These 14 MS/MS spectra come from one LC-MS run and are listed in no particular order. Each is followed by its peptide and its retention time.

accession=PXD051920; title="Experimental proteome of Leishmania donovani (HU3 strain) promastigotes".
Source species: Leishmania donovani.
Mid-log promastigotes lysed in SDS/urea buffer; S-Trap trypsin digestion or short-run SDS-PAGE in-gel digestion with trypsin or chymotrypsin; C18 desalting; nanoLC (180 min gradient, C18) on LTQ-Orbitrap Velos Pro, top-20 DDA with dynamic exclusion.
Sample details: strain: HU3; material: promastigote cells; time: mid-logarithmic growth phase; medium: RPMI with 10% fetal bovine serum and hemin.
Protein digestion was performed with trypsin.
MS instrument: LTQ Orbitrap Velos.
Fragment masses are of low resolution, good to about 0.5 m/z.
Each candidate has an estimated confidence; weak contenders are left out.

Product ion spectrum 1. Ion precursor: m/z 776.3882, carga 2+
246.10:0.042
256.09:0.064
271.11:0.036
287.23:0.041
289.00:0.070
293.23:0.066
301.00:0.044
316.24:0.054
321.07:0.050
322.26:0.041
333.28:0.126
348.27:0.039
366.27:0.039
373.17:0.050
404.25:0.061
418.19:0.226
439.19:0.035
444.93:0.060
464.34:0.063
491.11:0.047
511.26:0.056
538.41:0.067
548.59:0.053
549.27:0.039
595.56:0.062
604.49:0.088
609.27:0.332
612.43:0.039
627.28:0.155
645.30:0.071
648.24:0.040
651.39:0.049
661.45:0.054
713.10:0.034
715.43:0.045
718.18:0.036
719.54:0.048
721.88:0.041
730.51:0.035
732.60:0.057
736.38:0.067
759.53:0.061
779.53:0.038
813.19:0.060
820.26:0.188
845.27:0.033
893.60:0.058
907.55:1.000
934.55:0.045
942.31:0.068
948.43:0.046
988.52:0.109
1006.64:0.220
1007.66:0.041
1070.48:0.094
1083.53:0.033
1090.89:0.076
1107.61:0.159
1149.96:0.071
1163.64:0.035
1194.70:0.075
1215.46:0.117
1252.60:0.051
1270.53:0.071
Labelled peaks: y2 +AR (246.10), y3 +S (333.28), y4 +A (404.25), y6 +LS (604.49), y7 +D (719.54), y9 +ST (907.55), y10 +V (1006.64), y11 +T (1107.61), y12 +S (1194.70), b11 (948.43), y3-NH3 (316.24), y10-H2O (988.52), b8-H2O (627.28), y10 isotope (1007.66)
Proposed sequence: ASAAGSTVSTDLSASAR (99%)
Recorded at 68.1 min

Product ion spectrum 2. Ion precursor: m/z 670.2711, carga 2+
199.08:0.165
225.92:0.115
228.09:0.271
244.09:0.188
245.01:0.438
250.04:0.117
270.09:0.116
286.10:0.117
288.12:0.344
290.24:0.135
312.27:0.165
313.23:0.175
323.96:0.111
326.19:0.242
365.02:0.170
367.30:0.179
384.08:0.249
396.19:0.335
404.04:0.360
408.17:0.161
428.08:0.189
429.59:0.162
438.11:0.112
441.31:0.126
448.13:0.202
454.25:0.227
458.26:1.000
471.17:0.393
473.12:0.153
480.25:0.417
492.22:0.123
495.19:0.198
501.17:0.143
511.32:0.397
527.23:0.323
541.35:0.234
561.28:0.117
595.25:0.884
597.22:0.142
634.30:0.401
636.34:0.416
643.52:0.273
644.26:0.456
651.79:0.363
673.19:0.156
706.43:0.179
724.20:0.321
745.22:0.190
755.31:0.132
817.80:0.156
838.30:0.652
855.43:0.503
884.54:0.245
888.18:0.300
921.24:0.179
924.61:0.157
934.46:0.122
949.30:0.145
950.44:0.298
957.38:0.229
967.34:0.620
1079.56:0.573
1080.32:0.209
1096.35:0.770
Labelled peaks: y4 (480.25), y5 +D (595.25), y6 +E (724.20), y7 +N (838.30), y8 +E (967.34), y9 +E (1096.35), b2 +NE (244.09), b6 (745.22), y8-H2O (949.30)
Proposed sequence: NEEENEDDFAK (99%)
Recorded at 42.9 min

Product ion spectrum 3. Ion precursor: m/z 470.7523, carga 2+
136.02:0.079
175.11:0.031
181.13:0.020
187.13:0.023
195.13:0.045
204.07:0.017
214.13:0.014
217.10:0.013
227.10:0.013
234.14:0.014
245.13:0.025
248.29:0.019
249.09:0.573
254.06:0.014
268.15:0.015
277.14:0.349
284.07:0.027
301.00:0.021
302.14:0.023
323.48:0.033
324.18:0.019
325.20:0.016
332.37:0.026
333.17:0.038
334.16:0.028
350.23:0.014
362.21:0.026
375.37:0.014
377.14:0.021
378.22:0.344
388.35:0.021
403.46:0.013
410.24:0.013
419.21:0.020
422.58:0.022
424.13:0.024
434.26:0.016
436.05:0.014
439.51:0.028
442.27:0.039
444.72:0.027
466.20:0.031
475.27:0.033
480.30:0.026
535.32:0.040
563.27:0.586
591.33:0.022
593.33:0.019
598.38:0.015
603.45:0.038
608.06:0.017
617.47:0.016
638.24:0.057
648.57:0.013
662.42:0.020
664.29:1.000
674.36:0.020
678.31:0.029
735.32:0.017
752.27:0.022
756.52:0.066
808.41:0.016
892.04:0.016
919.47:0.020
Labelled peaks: y1 +R (175.11), y4 +SGF (466.20), y5 +P (563.27), y6 +T (664.29), b2 +YI (277.14), b3 +T (378.22), b4 +P (475.27), y3-NH3 (362.21), a2 (249.09), a6 (591.33)
Proposed sequence: YITPSGFR (95%)
Recorded at 79.2 min

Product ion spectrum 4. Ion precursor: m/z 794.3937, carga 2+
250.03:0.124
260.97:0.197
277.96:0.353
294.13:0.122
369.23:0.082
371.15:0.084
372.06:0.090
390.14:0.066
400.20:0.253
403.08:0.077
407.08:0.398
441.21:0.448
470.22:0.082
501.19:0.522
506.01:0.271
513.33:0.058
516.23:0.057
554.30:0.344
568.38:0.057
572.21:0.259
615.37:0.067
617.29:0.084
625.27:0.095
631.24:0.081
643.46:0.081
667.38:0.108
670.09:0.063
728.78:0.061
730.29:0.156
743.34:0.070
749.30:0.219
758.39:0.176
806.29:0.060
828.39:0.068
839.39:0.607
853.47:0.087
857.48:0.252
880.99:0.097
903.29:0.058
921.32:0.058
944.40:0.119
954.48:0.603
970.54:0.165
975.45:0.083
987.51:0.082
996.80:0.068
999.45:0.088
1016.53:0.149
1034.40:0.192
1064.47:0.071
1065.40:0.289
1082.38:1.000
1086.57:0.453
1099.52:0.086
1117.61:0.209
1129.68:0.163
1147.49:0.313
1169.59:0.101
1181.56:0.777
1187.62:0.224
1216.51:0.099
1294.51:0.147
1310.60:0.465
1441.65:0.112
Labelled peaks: y2 +FK (294.13), y3 +F (441.21), y4 +I (554.30), y5 +I (667.38), y7 +GD (839.39), y8 +D (954.48), y9 +Q (1082.38), y10 +V (1181.56), y11 +E (1310.60), b2 +NY (277.96), b3 +E (407.08), b6 +VQD (749.30), b7 +G (806.29), b8 +D (921.32), b9 +I (1034.40), b10 +I (1147.49), b11 +F (1294.51), b12 +F (1441.65), y9-H2O (1064.47), y9-NH3 (1065.40), b2-NH3 (260.97), b3-NH3 (390.14), b5-NH3 (617.29), b8-H2O (903.29), a2 (250.03)
Proposed sequence: NYEVQDGDIIFFK (99%)
Recorded at 153.3 min

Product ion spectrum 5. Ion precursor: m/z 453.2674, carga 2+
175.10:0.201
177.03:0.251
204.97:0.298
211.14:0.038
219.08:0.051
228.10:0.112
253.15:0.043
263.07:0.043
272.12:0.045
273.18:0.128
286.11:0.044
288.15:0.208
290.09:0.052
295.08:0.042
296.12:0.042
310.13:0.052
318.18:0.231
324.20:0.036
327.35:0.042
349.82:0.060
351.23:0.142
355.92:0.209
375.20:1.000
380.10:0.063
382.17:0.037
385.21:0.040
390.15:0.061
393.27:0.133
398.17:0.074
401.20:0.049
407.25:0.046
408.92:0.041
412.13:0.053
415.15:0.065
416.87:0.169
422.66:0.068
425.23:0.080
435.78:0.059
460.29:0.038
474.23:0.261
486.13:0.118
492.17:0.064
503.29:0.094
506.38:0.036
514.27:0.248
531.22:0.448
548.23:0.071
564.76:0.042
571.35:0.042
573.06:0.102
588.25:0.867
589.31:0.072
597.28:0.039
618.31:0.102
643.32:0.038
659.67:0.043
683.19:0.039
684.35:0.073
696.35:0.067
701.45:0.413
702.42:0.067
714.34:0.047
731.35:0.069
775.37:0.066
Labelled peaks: y1 +R (175.10), y2 +I (288.15), y3 +S (375.20), y4 +V (474.23), y5 +N (588.25), y6 +I (701.45), y6++ (351.23), b2 +GF (204.97), b3 +I (318.18), b5 +NV (531.22), b6 +S (618.31), b7 +I (731.35), y6-NH3 (684.35), b4-NH3 (415.15), b5-NH3 (514.27), b7-NH3 (714.34), a2 (177.03), a3 (290.09), a5 (503.29), y5 isotope (589.31), y6 isotope (702.42)
Proposed sequence: GFINVSIR (99%)
Recorded at 113.8 min

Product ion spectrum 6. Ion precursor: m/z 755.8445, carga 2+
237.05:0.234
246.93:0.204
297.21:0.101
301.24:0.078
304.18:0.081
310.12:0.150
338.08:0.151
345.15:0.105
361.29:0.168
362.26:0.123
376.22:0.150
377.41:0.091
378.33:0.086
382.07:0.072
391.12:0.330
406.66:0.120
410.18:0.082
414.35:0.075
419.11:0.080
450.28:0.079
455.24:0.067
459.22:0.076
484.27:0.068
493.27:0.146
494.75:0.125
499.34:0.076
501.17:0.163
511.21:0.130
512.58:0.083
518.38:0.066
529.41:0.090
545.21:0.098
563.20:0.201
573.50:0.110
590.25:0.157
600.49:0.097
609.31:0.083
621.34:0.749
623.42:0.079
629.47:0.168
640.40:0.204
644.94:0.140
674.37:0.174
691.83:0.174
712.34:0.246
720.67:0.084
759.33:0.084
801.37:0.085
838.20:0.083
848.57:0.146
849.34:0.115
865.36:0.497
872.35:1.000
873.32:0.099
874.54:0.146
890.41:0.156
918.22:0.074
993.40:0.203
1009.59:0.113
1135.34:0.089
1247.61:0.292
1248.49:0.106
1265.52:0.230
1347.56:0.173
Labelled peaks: y3 +DVK (361.29), y5 +PY (621.34), y7 +ED (865.36), y8 +Q (993.40), y11++ +PEY (691.83), b4 (518.38), b7 +QED (890.41), b10 +PYD (1265.52), b3-NH3 (338.08), b4-NH3 (501.17), b7-H2O (872.35), b11-NH3 (1347.56)
Proposed sequence: QPEYQEDPYDVK (99%)
Recorded at 74.7 min

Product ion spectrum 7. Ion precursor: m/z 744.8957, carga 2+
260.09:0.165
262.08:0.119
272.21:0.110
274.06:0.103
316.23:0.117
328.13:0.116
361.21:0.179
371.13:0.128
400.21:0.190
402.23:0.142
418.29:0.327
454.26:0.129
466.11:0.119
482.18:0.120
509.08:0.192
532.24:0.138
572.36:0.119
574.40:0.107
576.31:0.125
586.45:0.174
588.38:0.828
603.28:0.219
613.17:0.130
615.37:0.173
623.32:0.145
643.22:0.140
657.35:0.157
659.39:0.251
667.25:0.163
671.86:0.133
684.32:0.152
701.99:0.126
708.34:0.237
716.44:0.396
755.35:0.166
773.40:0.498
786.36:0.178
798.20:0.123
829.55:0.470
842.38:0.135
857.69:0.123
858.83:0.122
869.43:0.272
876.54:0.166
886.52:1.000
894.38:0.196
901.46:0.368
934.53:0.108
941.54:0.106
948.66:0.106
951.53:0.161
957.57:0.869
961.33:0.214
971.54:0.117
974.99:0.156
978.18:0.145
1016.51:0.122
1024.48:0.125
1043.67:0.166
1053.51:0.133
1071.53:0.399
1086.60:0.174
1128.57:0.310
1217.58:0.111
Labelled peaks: y2 +LK (260.09), y3 +T (361.21), y4 +G (418.29), y6 +GL (588.38), y7 +Q (716.44), y8 +I (829.55), y9 +G (886.52), y10 +A (957.57), y11 +E (1086.60), y12 +M (1217.58), b3 +GDV (272.21), b5 +ME (532.24), b6 +A (603.28), b8 +GI (773.40), b9 +Q (901.46), b11 +GL (1071.53), b12 +G (1128.57), b8-H2O (755.35), b11-H2O (1053.51)
Proposed sequence: GDVMEAGIQGLGTLK (99%)
Recorded at 144.6 min

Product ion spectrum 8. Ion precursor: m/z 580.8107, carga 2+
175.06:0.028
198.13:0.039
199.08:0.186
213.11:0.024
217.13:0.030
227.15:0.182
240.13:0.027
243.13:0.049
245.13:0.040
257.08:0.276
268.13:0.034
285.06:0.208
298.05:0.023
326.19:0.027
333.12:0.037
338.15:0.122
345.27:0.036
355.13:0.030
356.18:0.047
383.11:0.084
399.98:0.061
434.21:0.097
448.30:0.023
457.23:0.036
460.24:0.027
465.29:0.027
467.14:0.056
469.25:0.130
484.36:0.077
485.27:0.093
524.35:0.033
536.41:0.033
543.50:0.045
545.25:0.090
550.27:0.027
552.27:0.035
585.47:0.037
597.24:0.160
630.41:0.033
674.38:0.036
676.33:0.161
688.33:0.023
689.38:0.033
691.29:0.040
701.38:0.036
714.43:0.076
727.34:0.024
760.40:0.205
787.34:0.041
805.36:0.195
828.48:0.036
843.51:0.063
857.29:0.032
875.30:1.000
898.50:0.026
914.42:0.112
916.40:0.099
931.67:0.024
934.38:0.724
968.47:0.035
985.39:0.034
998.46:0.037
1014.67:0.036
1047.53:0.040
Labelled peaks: y3 +GEK (333.12), y4 +T (434.21), y6 +LE (676.33), y7 +E (805.36), y8 +E (934.38), y9 +L (1047.53), b2 +LL (227.15), b3 +E (356.18), b4 +E (485.27), b6 +LE (727.34), b7 +T (828.48), y5-H2O (545.25), y7-H2O (787.34), y8-H2O (916.40), b3-H2O (338.15), b4-H2O (467.14), a2 (199.08), a4 (457.23)
Proposed sequence: LLEELETGEK (99%)
Recorded at 89.1 min

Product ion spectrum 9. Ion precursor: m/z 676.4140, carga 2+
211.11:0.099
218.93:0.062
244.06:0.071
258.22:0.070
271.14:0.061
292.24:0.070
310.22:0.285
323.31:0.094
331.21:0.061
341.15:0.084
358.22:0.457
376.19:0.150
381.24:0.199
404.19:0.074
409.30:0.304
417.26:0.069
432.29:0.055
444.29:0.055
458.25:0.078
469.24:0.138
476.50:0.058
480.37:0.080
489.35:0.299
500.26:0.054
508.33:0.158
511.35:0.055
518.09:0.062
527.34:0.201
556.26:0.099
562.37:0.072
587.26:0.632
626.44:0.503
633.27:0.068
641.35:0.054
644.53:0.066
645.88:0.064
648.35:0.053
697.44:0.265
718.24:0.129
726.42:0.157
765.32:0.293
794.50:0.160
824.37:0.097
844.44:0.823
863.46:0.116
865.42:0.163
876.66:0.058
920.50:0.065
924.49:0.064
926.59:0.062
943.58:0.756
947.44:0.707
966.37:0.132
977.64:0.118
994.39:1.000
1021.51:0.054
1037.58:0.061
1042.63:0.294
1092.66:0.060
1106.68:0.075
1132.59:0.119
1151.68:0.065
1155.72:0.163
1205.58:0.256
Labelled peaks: y3 +ALK (331.21), y4 +T (432.29), y5 +G (489.35), y6 +H (626.44), y7 +A (697.44), y8 +F (844.44), y9 +V (943.58), y10 +V (1042.63), y11 +L (1155.72), b3 +VPL (310.22), b4 +V (409.30), b5 +V (508.33), b7 +FA (726.42), b8 +H (863.46), b9 +G (920.50), b10 +T (1021.51), b10++ (511.35), b11 +A (1092.66), b12 +L (1205.58), y9-NH3 (926.59), b3-H2O (292.24), a4 (381.24), a5 (480.37)
Proposed sequence: VPLVVFAHGTALK (99%)
Recorded at 117.9 min

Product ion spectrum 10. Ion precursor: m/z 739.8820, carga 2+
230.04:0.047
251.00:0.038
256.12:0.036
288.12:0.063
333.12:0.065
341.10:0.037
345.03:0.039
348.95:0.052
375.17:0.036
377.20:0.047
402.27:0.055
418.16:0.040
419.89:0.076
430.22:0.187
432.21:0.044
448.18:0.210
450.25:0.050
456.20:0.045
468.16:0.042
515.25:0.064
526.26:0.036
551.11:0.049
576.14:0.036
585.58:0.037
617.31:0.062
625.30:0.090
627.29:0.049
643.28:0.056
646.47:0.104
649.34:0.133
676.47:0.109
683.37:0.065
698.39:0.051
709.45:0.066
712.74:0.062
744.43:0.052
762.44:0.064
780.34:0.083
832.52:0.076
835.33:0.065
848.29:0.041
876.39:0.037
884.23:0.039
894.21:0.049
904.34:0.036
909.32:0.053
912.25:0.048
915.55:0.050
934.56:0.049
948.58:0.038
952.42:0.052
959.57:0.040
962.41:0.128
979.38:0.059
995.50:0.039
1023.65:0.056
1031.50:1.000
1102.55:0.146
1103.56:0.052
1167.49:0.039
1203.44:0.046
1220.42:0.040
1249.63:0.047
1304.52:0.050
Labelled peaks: y2 +LR (288.12), y5 +SEL (617.31), y8 +SET (934.56), y9 +P (1031.50), y10 +A (1102.55), y11 +F (1249.63), y11++ (625.30), b3 +TGA (230.04), b4 +F (377.20), b5 +A (448.18), b13 (1304.52), b5-H2O (430.22), y10 isotope (1103.56)
Proposed sequence: TGAFAPSETSELLR (99%)
Recorded at 121.5 min

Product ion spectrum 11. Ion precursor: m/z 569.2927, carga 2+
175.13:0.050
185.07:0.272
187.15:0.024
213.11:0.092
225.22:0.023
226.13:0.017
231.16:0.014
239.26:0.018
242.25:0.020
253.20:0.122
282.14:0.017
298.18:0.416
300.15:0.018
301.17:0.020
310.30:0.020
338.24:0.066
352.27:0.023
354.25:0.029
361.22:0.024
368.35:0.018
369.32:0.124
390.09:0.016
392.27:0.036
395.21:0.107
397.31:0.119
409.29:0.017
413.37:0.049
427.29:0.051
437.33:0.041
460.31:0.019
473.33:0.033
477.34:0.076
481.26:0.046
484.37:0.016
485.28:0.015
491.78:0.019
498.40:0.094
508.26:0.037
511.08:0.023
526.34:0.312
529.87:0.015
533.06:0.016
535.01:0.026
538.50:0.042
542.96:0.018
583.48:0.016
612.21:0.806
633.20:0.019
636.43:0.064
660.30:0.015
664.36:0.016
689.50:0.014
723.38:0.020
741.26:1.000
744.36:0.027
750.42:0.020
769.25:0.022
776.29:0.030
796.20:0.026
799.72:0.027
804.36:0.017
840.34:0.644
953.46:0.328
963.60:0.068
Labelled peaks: y1 +R (175.13), y2 +Y (338.24), y3 +G (395.21), y5 +GC(+57.02) (612.21), y6 +E (741.26), y7 +V (840.34), y8 +L (953.46), y8++ (477.34), b2 +AL (185.07), b3 +L (298.18), b4 +V (397.31), b5 +E (526.34), b9 (963.60), b5-H2O (508.26), a4 (369.32), a5 (498.40)
Proposed sequence: ALLVEGC(+57.02)GYR (99%)
Recorded at 84.1 min

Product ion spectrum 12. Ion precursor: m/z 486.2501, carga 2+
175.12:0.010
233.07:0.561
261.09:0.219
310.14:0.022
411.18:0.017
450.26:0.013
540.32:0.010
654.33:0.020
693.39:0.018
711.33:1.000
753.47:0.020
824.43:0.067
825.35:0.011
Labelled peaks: y2 +YK (310.14), y3 +T (411.18), y5 +NE (654.33), y6 +G (711.33), y7 +L (824.43), b2 +FL (261.09), b7 (825.35), y6-H2O (693.39), a2 (233.07)
Proposed sequence: FLGNETYK (99%)
Recorded at 62.3 min

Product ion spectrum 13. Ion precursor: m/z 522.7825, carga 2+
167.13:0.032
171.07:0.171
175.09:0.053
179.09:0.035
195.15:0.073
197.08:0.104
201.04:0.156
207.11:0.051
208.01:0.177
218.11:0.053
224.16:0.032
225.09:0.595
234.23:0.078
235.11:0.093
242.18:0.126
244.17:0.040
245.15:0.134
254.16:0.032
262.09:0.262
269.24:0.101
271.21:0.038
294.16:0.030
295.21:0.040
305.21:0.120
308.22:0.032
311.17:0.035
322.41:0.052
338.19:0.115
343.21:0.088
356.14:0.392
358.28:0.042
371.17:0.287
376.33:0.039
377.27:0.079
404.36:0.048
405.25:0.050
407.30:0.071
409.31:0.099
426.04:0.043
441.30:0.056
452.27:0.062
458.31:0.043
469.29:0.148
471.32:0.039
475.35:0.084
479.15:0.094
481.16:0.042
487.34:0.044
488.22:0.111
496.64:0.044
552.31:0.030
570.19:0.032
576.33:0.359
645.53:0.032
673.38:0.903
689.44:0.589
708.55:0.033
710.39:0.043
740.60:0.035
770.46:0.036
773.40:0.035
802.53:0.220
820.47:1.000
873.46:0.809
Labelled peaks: y2 +AK (218.11), y3 +S (305.21), y4 +V (404.36), y5 +A (475.35), y6 +T (576.33), y7 +L (689.44), y8 +M (820.47), b2 +SH (225.09), b3 +M (356.14), b4 +L (469.29), b5 +T (570.19), y2-NH3 (201.04), y5-NH3 (458.31), y8-H2O (802.53), b2-H2O (207.11), b3-H2O (338.19), b5-H2O (552.31), a2 (197.08), a4 (441.30)
Proposed sequence: SHMLTAVSAK (99%)
Recorded at 36.5 min

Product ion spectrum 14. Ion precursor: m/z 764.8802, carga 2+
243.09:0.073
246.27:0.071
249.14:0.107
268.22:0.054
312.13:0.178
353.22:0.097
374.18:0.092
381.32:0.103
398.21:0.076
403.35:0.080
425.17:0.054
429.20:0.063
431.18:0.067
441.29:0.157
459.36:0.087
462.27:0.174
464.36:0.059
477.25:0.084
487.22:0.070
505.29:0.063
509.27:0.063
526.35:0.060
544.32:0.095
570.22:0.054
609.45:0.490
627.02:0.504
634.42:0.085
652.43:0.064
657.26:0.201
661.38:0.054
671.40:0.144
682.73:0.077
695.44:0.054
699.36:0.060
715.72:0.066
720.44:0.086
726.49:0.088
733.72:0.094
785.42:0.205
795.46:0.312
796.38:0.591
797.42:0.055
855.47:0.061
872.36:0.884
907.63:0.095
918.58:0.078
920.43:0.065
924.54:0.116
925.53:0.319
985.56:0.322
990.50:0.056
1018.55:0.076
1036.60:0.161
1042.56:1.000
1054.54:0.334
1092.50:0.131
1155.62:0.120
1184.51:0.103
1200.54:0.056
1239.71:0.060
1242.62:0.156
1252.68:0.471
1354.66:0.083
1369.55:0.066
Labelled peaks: y2 +HR (312.13), y3 +E (441.29), y4 +E (570.22), y5 +T (671.40), y6 +N (785.42), y7 +S (872.36), y8 +L (985.56), y9 +G (1042.56), y10 +I (1155.62), y11 +P (1252.68), y11++ (627.02), b3 +FEP (374.18), b4 +I (487.22), b5 +G (544.32), b12 (1354.66), y7-NH3 (855.47), b5-H2O (526.35), b7-H2O (726.49), b11-NH3 (1200.54), a2 (249.14), a4 (459.36)
Proposed sequence: FEPIGLSNTEEHR (99%)
Recorded at 83.6 min